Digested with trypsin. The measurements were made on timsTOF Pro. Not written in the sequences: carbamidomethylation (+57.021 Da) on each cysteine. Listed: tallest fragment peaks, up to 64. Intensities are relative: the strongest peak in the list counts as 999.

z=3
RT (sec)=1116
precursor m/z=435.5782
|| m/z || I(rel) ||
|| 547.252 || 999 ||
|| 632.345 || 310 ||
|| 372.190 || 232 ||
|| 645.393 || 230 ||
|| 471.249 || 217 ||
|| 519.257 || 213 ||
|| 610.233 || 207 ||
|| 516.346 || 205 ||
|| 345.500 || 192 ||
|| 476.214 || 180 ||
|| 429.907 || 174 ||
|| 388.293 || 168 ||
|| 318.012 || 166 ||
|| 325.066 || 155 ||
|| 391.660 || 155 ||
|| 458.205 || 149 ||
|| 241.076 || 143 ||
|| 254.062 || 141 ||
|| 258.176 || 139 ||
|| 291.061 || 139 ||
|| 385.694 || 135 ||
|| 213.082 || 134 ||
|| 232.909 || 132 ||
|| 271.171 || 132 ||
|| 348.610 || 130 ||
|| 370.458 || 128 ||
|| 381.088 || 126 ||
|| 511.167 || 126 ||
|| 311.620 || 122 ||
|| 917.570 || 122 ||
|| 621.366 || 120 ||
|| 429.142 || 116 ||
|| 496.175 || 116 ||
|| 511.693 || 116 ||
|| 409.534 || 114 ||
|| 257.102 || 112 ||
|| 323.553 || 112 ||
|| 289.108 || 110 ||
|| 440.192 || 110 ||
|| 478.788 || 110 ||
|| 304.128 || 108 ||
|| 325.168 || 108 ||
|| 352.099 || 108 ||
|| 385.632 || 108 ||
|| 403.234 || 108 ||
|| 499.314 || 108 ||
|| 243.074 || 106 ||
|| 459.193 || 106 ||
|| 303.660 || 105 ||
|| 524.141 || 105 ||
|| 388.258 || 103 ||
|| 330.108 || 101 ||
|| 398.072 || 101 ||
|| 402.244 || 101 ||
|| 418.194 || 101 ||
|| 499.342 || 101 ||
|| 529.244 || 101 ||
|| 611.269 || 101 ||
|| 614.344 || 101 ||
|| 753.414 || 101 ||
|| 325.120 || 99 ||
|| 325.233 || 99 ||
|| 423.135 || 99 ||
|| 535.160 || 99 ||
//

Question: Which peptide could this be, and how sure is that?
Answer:
#1 KMESALEQLKK, fairly confident
#2 KMESALEQIKK, doubtful

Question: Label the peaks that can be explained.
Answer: 547.252 [b5]; 645.393 [y5]; 519.257 [a5]; 516.346 [y4]; 476.214 [b4]; 429.907 [precursor-NH3³⁺]; 388.293 [y3]; 458.205 [b4-H2O]; 499.314 [y4-NH3]; 459.193 [b4-NH3]; 529.244 [b5-H2O]

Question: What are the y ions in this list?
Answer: y3, y4 and y5.

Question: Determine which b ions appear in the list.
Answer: b4 and b5.

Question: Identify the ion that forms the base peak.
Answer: The identity of the m/z 547.252 peak is b5: the first 5 residues (KMESA), charge 1+.